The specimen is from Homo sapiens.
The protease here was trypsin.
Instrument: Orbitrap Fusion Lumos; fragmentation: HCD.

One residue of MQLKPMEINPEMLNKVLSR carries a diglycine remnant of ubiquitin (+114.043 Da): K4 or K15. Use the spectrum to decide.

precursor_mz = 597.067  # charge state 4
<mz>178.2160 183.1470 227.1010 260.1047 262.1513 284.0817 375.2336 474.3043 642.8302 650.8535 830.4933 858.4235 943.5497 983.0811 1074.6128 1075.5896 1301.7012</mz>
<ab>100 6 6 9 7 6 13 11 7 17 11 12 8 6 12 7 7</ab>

Modification at K15 explains y6 at 830.4933, b7 at 858.4235 and y8 at 1074.6128; modification at K4 does not. The answer is K15, corresponding to MQLKPMEINPEMLNK[GG]VLSR.

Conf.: 99%
Ion assignments:
650.8535,y10^2+
375.2336,y3
858.4235,b7
1074.6128,y8
474.3043,y4
830.4933,y6
260.1047,b2
943.5497,y7
262.1513,y2
227.1010,int. PE